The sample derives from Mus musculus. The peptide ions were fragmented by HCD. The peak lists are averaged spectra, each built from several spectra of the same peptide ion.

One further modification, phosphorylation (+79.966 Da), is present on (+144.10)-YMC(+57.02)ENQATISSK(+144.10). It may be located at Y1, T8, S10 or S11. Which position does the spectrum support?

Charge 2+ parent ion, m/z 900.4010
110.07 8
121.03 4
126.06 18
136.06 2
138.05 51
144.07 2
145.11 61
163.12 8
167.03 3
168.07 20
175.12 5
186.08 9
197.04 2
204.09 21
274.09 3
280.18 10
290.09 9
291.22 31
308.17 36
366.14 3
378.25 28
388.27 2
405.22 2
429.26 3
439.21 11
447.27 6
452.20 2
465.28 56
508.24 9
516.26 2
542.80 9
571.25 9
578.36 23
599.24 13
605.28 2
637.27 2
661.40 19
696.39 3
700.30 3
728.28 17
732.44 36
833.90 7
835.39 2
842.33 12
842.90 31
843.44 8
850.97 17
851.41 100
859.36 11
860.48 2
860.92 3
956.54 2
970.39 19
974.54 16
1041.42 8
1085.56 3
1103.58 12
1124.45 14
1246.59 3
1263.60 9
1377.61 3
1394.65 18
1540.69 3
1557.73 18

The modified site is T8, giving (+144.10)-YMC(+57.02)ENQAT(+79.97)ISSK(+144.10). Compatible with y3 at 465.28 and y4 at 578.36: T8. Not compatible: S10. The fragment evidence, y2 at 378.25, y3 at 465.28 and y4 at 578.36, agrees with T8 but not with S11. Evidence: b1 at 308.17, b4 at 728.28 and b6 at 970.39. Fits T8. Does not fit Y1.

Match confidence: high
Peak annotations:
291.22  y1 +K(+144.10)
378.25  y2 +S
465.28  y3 +S
578.36  y4 +I
308.17  b1 +(+144.10)-Y
439.21  b2 +M
599.24  b3 +C(+57.02)
728.28  b4 +E
842.33  b5 +N
970.39  b6 +Q
1041.42  b7 +A
447.27  y3-H2O
661.40  y5-H3PO4
732.44  y6-H3PO4
974.54  y8-H3PO4
1103.58  y9-H3PO4
1263.60  y10-H3PO4
1394.65  y11-H3PO4
1124.45  b8-H3PO4
280.18  a1
571.25  a3
700.30  a4
851.41  prec-H3PO4^2
290.09  C(+57.02)E internal
366.14  AT(+79.97)I internal
145.11  tag ion